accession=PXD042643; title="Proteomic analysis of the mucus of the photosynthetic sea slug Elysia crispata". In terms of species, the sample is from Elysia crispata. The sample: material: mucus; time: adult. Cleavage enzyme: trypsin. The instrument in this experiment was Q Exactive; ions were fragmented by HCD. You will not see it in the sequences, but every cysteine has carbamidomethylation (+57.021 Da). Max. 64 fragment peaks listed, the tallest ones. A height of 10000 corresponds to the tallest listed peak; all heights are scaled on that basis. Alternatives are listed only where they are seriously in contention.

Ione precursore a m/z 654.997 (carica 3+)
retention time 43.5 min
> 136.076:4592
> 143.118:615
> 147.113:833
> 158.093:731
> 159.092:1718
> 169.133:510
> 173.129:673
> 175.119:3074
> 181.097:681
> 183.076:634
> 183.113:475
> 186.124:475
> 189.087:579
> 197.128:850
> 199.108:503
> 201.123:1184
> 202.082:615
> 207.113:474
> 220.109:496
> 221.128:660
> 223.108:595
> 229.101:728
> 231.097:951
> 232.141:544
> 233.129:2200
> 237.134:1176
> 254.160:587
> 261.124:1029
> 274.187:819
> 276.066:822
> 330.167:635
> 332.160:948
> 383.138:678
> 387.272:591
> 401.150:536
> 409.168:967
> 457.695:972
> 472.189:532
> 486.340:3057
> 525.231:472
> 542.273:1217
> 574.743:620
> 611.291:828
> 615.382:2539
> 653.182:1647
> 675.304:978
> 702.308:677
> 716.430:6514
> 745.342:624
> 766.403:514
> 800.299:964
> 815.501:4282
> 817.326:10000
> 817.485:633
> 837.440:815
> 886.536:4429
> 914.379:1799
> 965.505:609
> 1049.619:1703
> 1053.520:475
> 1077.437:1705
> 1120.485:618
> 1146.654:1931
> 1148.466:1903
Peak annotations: 175.12 y(1) +R, 274.19 y(2) +V, 387.27 y(3) +L, 486.34 y(4) +V, 615.38 y(5) +E, 716.43 y(6) +T, 815.50 y(7) +V, 886.54 y(8) +A, 1146.65 y(10) +PY, 254.16 b(2) +RP, 542.27 b(5) +SSN, 817.33 b(7) +CD, 409.17 b(7)++, 914.38 b(8) +P, 457.70 b(8)++, 1077.44 b(9) +Y, 574.74 b(10)++ +A, 158.09 y(1)-NH3, 237.13 b(2)-NH3, 800.30 b(7)-NH3, 173.13 int VT-CO, 183.11 int VT-H2O, 201.12 int VT, 202.08 int SN, 231.10 int TE, 233.13 int PY-CO, 261.12 int PY, 276.07 int CD, 330.17 int VTE, 332.16 int PYA, 136.08 Y immonium
Peptide candidates:
* RPSSNCDPYAVTEVLVR | 99%
PTMs: only the fixed ones; Calculated monoisotopic mass: 1961.9629 Da; Cleavages seen: 12 of 16; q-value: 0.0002; Protein match: Glutamine synthetase (RRG08_006191, A0AAE1DS40); Protein positions: 340-356; Species: Elysia crispata; Order taken from the database: R1-P2, S3-N5, C6-D7